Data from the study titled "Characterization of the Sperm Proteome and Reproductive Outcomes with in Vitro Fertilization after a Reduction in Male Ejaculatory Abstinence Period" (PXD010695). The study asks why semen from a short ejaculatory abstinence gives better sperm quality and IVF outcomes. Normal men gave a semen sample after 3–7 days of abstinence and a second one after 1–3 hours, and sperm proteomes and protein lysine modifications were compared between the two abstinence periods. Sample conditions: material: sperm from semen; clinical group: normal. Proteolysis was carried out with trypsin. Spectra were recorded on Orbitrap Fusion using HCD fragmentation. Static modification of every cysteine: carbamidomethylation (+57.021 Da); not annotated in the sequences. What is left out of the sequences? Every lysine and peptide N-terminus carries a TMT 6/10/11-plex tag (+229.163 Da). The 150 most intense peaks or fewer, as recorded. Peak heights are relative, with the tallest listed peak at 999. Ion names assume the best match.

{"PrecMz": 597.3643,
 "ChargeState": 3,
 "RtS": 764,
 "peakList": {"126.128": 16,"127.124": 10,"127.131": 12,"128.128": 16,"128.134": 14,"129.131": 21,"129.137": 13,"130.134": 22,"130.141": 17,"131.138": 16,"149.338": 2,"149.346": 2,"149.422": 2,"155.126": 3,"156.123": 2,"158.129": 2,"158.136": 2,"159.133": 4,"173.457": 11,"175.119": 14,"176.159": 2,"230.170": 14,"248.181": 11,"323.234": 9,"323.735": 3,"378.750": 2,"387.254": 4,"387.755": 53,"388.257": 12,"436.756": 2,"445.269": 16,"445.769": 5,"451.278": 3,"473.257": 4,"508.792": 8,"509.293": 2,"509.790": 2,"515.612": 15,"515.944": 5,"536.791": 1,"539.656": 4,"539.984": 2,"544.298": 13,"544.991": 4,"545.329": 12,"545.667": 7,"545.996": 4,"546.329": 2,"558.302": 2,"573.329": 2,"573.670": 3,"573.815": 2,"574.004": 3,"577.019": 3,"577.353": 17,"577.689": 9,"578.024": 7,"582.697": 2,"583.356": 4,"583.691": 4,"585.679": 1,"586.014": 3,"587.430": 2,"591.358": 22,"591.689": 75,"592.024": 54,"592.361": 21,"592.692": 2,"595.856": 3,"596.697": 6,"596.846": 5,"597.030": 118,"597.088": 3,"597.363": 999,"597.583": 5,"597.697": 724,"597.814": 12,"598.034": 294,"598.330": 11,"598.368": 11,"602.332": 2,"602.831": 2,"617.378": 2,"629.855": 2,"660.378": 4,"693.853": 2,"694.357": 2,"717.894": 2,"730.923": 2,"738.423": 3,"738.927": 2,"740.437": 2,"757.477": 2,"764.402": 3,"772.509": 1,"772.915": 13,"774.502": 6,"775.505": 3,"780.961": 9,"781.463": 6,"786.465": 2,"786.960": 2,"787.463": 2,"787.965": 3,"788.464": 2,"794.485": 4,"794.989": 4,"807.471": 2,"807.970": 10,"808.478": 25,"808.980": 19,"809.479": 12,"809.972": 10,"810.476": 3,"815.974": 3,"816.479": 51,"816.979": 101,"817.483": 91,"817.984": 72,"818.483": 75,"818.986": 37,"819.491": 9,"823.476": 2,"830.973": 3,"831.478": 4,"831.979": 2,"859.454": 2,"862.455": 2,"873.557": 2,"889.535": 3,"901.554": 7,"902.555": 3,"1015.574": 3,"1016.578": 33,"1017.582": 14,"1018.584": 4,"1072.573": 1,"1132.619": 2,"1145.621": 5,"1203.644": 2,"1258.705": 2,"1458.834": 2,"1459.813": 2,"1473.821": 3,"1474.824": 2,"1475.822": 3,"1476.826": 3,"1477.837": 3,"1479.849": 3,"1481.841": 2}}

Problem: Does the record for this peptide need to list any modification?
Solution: Modifications to report: none.

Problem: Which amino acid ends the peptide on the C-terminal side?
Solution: Arginine, symbol R.

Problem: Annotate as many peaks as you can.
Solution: precursor(3+) = 597.363, precursor(3+)+i = 597.697, precursor(3+)+2i = 598.034, precursor-17(3+) = 591.689, precursor-17(3+)+i = 592.024, y4(2+) = 387.755, b5 = 1016.578, b8(2+) = 808.478, precursor-18(3+) = 591.358, reporter = 130.134, reporter = 129.131, precursor-17(3+)+2i = 592.361, b8(2+)+i = 808.980, reporter = 130.141, y5(2+) = 445.269, reporter = 128.128, reporter = 126.128, reporter = 131.138, y1 = 175.119, whole tag = 230.170, reporter = 128.134, b5+i = 1017.582, reporter = 129.137, y4(2+)+i = 388.257, reporter = 127.131, b8(2+)+2i = 809.479, precursor(3+)+3i = 598.368, reporter = 127.124, y3(2+) = 323.234, b5(2+) = 508.792, b4 = 901.554, y4 = 774.502, b6 = 1145.621, y5(2+)+i = 445.769, b5+2i = 1018.584, y3(2+)+i = 323.735, y5 = 889.535, b4(2+) = 451.278, y4+i = 775.505, b4+i = 902.555, y4-18(2+) = 378.750, precursor-17(3+)+3i = 592.692, y8 = 1203.644, b1 = 587.430, b5(2+)+2i = 509.790, y5-17(2+) = 436.756, b5(2+)+i = 509.293, y7-17(2+) = 558.302, y7 = 1132.619, b7(2+) = 629.855, y8(2+) = 602.332, b7 = 1258.705, y8(2+)+i = 602.831, y4-17 = 757.477, a4 = 873.557, b3 = 772.509

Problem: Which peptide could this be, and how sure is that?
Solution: KANEDELKR
Posterior probability: 0.99
Other candidates: nothing close

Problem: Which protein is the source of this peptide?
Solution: 26S proteasome non-ATPase regulatory subunit 6 (PSMD6, Q15008), residues 75 to 83.